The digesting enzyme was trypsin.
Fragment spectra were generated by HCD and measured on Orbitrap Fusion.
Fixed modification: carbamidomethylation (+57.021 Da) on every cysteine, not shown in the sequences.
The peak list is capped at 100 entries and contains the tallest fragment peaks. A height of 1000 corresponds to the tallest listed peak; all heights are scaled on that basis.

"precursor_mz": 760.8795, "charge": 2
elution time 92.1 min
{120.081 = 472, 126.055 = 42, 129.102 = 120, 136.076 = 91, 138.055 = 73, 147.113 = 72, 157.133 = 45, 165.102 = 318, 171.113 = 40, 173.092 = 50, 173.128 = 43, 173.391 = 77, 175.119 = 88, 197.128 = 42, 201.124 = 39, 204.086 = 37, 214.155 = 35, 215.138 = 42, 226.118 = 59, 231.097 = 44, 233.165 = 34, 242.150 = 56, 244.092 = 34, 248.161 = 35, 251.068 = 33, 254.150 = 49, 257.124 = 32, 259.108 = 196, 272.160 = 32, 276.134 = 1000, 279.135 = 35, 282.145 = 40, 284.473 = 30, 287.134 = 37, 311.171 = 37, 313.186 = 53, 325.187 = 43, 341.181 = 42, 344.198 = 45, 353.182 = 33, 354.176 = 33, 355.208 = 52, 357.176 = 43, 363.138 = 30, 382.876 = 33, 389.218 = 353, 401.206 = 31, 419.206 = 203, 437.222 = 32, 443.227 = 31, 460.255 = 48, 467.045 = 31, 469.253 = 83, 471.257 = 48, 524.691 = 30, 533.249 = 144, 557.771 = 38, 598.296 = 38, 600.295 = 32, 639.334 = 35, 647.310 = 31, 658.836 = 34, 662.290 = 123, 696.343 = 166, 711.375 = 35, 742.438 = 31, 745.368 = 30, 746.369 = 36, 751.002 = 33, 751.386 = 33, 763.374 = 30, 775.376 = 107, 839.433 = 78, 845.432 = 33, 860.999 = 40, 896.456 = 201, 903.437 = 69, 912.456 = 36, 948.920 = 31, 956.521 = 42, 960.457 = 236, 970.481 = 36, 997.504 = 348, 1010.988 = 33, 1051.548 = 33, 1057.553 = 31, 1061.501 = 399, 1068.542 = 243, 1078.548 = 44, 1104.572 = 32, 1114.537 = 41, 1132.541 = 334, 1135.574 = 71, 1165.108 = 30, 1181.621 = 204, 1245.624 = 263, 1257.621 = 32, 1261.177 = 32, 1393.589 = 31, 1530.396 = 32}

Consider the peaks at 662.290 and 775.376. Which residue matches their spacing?
With a residue mass of 113.084, leucine or isoleucine (L/I) matches the gap of 113.086.

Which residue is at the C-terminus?
Arginine, written R.

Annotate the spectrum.
y1 = 175.12, y3 = 419.21, y4 = 533.25, y5 = 662.29, y6 = 775.38, y7 = 903.44, y8 = 960.46, y9 = 1061.50, y10 = 1132.54, y11 = 1245.62, b2 = 276.13, b3 = 389.22, b4 = 460.26, y3-CH4SO = 355.21, y4-CH4SO = 469.25, y5-CH4SO = 598.30, y6-CH4SO = 711.38, y7-CH4SO = 839.43, y8-CH4SO = 896.46, y9-CH4SO = 997.50, y10-CH4SO = 1068.54, y10-H2O = 1114.54, y10-H2O^2+ = 557.77, y11-CH4SO = 1181.62, b2-NH3 = 259.11, b4-NH3 = 443.23, internal AT = 173.09, internal QL-CO = 214.16, internal QL = 242.15, internal EN = 244.09, internal TGQ = 287.13, internal QLA = 313.19, internal LEN = 357.18, Imm-F = 120.08

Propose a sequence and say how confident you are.
FQLATGQLENPM[+15.9949]R [confident]

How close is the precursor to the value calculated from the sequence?
Error -0.6 ppm vs. calculated m/z 760.8799.

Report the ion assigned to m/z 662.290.
m/z 662.290 is labelled y5, which refers to the last 5 residues (ENPMR), charge 1+.